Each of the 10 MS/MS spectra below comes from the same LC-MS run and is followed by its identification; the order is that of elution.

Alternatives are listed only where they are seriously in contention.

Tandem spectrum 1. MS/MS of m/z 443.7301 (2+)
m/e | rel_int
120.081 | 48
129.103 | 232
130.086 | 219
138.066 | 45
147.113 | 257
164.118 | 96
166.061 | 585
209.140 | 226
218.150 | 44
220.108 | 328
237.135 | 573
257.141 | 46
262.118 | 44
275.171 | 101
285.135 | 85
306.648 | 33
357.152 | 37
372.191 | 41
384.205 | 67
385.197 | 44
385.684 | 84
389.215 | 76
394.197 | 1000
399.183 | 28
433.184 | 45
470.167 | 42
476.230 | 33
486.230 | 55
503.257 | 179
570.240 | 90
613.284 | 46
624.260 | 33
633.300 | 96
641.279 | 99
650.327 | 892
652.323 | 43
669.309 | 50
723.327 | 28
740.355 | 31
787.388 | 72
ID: VHFNNGAK (99%)
Matched intensity: 75%; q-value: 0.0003; Order not shown by the fragments: none
What each peak is: {"y7²⁺": 394.197, "y6": 650.327, "b2": 237.135, "y1": 147.113, "y1-H2O": 129.103, "a2": 209.140, "y1-NH3": 130.086, "y5": 503.257, "y3": 275.171, "y6-NH3": 633.300, "internal HF": 285.135, "y7-NH3²⁺": 385.684, "y4": 389.215, "y7": 787.388, "b3": 384.205, "y5-NH3": 486.230, "b6": 669.309, "imm F": 120.081, "internal HF-CO": 257.141, "internal FNNG": 433.184, "internal FN": 262.118, "y2": 218.150, "y4-NH3": 372.191, "internal NNGA": 357.152, "b5²⁺": 306.648, "b7": 740.355, "b7-NH3": 723.327}

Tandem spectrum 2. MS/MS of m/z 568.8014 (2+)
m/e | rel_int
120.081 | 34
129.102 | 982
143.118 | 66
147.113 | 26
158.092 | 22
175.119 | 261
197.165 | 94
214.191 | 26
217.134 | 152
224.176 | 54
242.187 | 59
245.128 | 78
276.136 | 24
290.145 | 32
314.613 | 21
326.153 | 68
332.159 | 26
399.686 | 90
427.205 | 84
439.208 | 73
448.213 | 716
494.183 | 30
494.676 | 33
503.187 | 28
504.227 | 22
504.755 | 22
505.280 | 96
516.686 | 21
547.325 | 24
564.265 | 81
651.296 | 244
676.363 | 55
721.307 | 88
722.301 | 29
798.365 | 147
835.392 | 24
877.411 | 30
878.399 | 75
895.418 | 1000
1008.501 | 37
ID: KIPFSHHDR (99%)
Matched intensity: 69%; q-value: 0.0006; Order not shown by the fragments: none
What each peak is: {"y7": 895.418, "y7²⁺": 448.213, "y1": 175.119, "y5": 651.296, "internal PF-CO": 217.134, "y6": 798.365, "y6²⁺": 399.686, "internal PFSHHD": 721.307, "y3": 427.205, "y4": 564.265, "internal PF": 245.128, "y7-NH3": 878.399, "y7-H2O²⁺": 439.208, "y5²⁺": 326.153, "b2": 242.187, "b2-H2O": 224.176, "y8": 1008.501, "imm F": 120.081, "y2": 290.145, "y7-H2O": 877.411, "internal PFS": 332.159, "a2": 214.191, "y8²⁺": 504.755, "y1-NH3": 158.092}

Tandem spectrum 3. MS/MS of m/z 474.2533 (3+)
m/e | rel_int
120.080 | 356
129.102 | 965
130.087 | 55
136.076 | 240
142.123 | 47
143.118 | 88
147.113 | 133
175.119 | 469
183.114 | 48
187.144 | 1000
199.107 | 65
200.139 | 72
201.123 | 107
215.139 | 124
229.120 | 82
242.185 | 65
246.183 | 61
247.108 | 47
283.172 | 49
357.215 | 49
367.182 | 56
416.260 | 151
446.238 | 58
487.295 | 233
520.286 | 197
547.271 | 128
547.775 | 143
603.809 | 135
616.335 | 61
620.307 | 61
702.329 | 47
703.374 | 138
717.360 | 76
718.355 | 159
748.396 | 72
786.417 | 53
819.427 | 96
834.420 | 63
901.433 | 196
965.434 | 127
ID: TILKDM[+15.9949]SEAGLAR (99%)
Matched intensity: 47%; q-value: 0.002; Order not shown by the fragments: T1-I2, D5-M6, G10-A12
What each peak is: {"a2": 187.144, "y1": 175.119, "y5": 487.295, "y9-CH4SO": 901.433, "y4": 416.260, "y10²⁺ M+1": 547.775, "y7": 703.374, "y11²⁺": 603.809, "y10²⁺": 547.271, "y9": 965.434, "b2": 215.139, "internal LK": 242.185, "y6": 616.335, "internal LKD": 357.215}

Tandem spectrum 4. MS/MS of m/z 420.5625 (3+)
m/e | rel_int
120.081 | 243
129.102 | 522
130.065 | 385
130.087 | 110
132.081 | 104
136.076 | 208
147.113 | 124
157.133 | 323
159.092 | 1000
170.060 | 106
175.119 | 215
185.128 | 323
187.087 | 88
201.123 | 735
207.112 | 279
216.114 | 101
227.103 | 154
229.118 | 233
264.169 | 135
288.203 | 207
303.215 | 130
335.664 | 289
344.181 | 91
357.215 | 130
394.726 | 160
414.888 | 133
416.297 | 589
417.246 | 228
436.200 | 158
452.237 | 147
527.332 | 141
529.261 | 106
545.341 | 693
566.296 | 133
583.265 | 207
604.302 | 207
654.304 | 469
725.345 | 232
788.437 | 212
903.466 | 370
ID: KDLDGWELRK (99%)
Matched intensity: 57%; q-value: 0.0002; Order not shown by the fragments: D2-L3
What each peak is: {"imm W": 159.092, "internal DL-CO": 201.123, "y4": 545.341, "y3": 416.297, "y1-H2O": 129.102, "y7": 903.466, "internal DL": 229.118, "y6": 788.437, "y6²⁺": 394.726, "b2-NH3": 227.103, "y7²⁺": 452.237, "y4-H2O": 527.332, "y4-H2O²⁺": 264.169, "p-NH3³⁺": 414.888, "y9²⁺": 566.296, "y2": 303.215, "b3": 357.215, "y1": 147.113, "y1-NH3": 130.087, "b5": 529.261}

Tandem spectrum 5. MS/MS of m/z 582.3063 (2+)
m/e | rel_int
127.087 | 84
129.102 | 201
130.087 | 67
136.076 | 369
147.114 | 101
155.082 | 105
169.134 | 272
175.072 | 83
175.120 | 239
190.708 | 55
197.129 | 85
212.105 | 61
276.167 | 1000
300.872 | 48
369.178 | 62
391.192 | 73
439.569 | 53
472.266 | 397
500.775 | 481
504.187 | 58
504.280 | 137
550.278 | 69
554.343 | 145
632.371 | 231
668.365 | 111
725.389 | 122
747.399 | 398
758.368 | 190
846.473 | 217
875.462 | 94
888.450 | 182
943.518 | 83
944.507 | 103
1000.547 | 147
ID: YGPVDKLDTR (99%)
Matched intensity: 76%; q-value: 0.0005; Order not shown by the fragments: none
What each peak is: {"y2": 276.167, "y9²⁺": 500.775, "y6": 747.399, "y8²⁺": 472.266, "imm Y": 136.076, "internal PV-CO": 169.134, "y1": 175.120, "y5": 632.371, "y7": 846.473, "b8": 888.450, "y9": 1000.547, "y4": 504.280, "internal PVDKLD": 668.365, "internal GP": 155.082, "internal PV": 197.129, "internal GP-CO": 127.087, "y8": 943.518, "y3": 391.192, "internal GPVD": 369.178}

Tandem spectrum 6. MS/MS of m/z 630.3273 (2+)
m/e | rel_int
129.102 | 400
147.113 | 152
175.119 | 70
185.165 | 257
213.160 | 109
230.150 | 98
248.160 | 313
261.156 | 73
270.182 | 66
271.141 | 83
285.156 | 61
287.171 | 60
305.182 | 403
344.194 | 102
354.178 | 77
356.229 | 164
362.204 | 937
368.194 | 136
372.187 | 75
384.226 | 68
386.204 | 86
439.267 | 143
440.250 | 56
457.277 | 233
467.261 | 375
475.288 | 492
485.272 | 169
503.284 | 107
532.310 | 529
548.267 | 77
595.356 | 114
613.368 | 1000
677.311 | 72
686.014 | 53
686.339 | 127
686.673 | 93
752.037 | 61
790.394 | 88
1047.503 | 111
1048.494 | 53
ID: LVEQLESAENK (90%)
Matched intensity: 18%; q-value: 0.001; Order not shown by the fragments: L1-V2, E3-Q4, S7-E9
What each peak is: {"y1-H2O": 129.102, "a2": 185.165, "y1": 147.113, "y9": 1047.503, "b2": 213.160, "y7": 790.394, "y5": 548.267, "y3-H2O": 372.187, "y2": 261.156, "y6": 677.311}

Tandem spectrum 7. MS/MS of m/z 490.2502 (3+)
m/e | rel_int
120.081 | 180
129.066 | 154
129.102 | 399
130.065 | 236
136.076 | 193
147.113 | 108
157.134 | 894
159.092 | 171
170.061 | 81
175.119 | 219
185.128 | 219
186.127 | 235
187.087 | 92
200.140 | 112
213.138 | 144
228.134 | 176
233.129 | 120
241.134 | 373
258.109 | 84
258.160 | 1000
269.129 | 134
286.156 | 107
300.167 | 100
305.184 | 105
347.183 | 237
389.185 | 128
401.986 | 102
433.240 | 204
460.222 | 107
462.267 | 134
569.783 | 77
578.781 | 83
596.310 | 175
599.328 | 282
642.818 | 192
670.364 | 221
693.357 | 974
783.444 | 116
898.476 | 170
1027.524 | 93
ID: AIGAEEDLAHSSIR (99%)
Matched intensity: 32%; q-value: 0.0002; Order not shown by the fragments: A1-I2, G3-A4, S11-I13
What each peak is: {"a2": 157.134, "y5": 599.328, "y6": 670.364, "y1": 175.119, "b2": 185.128, "y12²⁺": 642.818, "y8": 898.476, "y4": 462.267, "y7": 783.444, "y5²⁺": 300.167, "y9": 1027.524, "internal GAE": 258.109, "y10²⁺": 578.781, "y10-H2O²⁺": 569.783}

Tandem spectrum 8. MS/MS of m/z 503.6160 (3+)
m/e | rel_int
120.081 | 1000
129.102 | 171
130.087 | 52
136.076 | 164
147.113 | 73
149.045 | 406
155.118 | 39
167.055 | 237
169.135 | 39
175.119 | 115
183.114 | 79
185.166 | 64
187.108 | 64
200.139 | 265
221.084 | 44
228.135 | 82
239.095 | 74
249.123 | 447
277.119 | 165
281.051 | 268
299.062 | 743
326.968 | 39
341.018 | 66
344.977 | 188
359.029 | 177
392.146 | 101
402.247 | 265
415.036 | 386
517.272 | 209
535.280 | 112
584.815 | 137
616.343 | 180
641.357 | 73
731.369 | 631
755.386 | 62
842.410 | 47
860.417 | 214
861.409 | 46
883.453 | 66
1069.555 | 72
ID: NLLVSVQHRWEK (90%)
Matched intensity: 14%; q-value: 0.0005; Order not shown by the fragments: N1-L2, S5-V6, Q7-E11
What each peak is: {"a2": 200.139, "y1-H2O": 129.102, "y9²⁺": 584.815, "y8²⁺": 535.280, "b2": 228.135, "y1": 147.113, "y10²⁺": 641.357, "y8": 1069.555, "y6": 883.453, "y1-NH3": 130.087}

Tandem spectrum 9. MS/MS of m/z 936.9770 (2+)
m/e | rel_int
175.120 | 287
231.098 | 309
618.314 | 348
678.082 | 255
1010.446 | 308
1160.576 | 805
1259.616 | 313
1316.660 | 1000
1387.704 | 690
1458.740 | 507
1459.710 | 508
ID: LATEAAGVEQWVGEKER (90%)
Matched intensity: 68%; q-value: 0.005; Order not shown by the fragments: L1-E4, G7-V8, E9-E16
What each peak is: {"y11": 1316.660, "y9": 1160.576, "y12": 1387.704, "y13": 1458.740, "internal TE": 231.098, "y1": 175.120}

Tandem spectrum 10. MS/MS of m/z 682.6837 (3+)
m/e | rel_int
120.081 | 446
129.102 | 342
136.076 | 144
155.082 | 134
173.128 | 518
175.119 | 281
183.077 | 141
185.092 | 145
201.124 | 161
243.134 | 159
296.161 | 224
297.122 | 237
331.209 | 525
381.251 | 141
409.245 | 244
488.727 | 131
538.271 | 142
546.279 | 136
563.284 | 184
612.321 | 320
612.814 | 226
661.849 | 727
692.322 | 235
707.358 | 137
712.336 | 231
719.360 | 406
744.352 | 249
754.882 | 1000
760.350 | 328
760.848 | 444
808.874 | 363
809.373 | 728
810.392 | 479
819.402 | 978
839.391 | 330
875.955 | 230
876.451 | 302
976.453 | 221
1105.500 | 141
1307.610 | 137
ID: [-17.0265]-QALLEADVGAHQDRIDGVR (99%)
Matched intensity: 46%; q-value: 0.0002; Order not shown by the fragments: Q1-A2, G9-D16, G17-V18
What each peak is: {"y14²⁺": 754.882, "y15²⁺": 819.402, "y12²⁺": 661.849, "y3": 331.209, "y15-H2O²⁺": 810.392, "y13²⁺": 719.360, "y11²⁺": 612.321, "y1": 175.119, "b4": 409.245, "b3": 296.161, "internal LE": 243.134, "b2": 183.077, "a4": 381.251, "a2": 155.082}

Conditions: Digestion: trypsin. Instrument = Q Exactive HF.